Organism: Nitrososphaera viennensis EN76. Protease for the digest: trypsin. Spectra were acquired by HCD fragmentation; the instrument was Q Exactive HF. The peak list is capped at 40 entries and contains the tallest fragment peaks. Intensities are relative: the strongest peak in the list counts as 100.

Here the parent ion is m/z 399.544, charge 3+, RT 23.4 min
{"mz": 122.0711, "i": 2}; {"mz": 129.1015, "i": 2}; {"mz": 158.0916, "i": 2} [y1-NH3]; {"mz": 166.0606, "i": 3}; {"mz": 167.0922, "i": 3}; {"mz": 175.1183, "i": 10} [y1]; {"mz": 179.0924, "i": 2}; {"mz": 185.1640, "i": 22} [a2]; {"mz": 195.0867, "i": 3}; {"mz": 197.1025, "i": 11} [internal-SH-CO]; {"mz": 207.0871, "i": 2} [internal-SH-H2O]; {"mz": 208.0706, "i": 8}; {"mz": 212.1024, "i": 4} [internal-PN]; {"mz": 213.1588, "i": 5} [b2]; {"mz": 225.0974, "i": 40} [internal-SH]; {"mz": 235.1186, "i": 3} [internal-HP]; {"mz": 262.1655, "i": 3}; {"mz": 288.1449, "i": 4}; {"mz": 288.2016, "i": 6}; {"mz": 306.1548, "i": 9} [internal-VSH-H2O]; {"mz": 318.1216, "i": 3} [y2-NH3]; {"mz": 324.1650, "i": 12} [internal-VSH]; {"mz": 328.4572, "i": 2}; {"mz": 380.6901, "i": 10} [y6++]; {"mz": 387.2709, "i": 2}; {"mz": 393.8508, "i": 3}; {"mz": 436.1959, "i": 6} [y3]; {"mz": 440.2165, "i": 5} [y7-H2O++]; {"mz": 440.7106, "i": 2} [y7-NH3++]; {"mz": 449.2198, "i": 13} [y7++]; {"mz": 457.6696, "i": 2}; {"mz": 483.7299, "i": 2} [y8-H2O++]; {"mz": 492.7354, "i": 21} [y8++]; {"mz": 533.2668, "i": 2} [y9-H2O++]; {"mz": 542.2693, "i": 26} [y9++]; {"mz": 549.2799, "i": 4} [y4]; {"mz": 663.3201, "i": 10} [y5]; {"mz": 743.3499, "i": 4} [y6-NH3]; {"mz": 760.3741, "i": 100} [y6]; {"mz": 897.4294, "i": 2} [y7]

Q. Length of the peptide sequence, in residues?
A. 10 amino acid residues.

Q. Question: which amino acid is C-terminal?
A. Arginine (R).

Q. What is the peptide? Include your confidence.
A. IVSHPNLTC(cam)R
Confidence: high, 99%

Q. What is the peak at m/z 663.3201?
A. m/z 663.3201 is labelled y5, which refers to the last 5 residues (NLTCR), charge 1+.

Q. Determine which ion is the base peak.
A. Ion: y6. m/z: 760.3741. Corresponds to the last 6 residues (PNLTCR), charge 1+.

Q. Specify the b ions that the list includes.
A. b2.

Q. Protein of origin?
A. Putative NAD-dependent alcohol dehydrogenase (NVIE_018980, A0A060HSL0), residues 103 to 112.